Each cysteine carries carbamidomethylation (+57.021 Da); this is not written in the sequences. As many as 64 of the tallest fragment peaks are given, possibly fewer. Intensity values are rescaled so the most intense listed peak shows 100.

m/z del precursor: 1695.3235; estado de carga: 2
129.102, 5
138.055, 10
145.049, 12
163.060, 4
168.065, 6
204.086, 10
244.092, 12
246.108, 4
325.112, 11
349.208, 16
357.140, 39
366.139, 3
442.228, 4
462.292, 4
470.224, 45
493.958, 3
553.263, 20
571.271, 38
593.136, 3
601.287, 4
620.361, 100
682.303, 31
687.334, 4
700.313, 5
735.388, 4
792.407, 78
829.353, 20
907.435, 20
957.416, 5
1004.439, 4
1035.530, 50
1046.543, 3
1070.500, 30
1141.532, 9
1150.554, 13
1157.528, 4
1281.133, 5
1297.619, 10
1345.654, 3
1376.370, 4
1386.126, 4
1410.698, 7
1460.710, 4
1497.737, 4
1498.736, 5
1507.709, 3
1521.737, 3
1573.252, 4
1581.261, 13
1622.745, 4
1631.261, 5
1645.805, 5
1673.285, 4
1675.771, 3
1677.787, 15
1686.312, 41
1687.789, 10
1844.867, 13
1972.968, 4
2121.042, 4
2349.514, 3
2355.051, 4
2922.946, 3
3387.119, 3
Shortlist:
#1 [+42.0106]-ADQLTEEQIAEFKEAFSLFDKDGDGTITTK - 0.99
Molecular formula: C149H229N35O55 | Calculated mass: 3388.6198 Da | Share of listed intensity explained: 80% | Neutral mass: 3388.632 Da | Order taken from the database: A1-D2, E11-F12, E14-F16, G25-T26, T28-K30
What each peak is: y3 349.208, y4 462.292, y6 620.361, y7 735.388, y8 792.407, y9 907.435, y10 1035.530, y11 1150.554, y12 1297.619, y13 1410.698, y14 1497.737, y17 1844.867, y18 1972.968, y23++ 1281.133, y24++ 1345.654, y26++ 1460.710, y28++ 1581.261, b3 357.140, b4 470.224, b5 571.271, b6 700.313, b7 829.353, b8 957.416, b9 1070.500, b10 1141.532, y1-H2O 129.102, b5-H2O 553.263, b6-H2O 682.303, a4 442.228, parent-H2O++ 1686.312, int DQ 244.092, y14 isotope 1498.736

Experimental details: In terms of species, the sample is from Homo sapiens. Conditions of this sample: method: strong cation exchange fractionation; extract: strong cation exchange peptide fraction; fraction: SCX fraction 5. Enzyme: trypsin. Which fragmentation method? HCD.